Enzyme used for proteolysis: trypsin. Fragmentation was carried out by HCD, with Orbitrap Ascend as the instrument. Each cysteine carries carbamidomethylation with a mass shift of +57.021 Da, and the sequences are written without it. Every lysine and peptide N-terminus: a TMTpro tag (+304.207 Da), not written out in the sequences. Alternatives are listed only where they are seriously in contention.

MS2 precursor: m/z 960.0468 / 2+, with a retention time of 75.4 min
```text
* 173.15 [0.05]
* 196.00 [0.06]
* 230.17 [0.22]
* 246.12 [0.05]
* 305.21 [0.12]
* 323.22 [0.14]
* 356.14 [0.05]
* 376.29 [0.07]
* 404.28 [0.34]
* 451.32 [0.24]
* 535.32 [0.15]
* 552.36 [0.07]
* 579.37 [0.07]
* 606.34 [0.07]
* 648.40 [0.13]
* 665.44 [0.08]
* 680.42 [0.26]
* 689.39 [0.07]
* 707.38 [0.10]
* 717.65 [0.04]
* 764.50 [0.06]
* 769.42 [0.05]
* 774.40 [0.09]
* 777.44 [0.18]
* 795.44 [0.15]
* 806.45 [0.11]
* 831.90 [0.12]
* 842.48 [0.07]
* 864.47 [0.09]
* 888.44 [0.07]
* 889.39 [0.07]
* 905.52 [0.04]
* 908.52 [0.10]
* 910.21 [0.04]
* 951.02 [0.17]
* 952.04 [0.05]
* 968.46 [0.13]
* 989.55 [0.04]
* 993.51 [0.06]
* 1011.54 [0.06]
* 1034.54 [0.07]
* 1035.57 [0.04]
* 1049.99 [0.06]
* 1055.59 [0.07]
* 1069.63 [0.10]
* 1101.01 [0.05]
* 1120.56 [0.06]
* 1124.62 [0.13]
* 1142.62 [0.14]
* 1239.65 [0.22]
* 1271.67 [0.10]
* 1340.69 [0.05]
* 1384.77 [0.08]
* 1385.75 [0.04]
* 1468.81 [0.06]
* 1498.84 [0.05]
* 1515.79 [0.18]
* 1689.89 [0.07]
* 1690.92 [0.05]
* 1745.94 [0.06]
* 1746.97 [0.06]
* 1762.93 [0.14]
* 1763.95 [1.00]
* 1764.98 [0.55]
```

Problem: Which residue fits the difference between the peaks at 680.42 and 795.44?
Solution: Observed 115.02, residue mass 115.03, matched to aspartate (D).

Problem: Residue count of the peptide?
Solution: Length: 11 residues.

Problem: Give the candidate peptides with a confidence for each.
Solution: VMLESFIDTQK
P(correct): 0.90

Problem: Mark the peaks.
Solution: 305.21 [whole tag]; 376.29 [a1]; 404.28 [b1]; 451.32 [y1]; 535.32 [b2]; 579.37 [y2]; 648.40 [b3]; 680.42 [y3]; 777.44 [b4]; 795.44 [y4]; 864.47 [b5]; 908.52 [y5]; 951.02 [parent-H2O++]; 993.51 [b6-H2O]; 1011.54 [b6]; 1055.59 [y6]; 1124.62 [b7]; 1142.62 [y7]; 1239.65 [b8]; 1271.67 [y8]; 1340.69 [b9]; 1384.77 [y9]; 1515.79 [y10]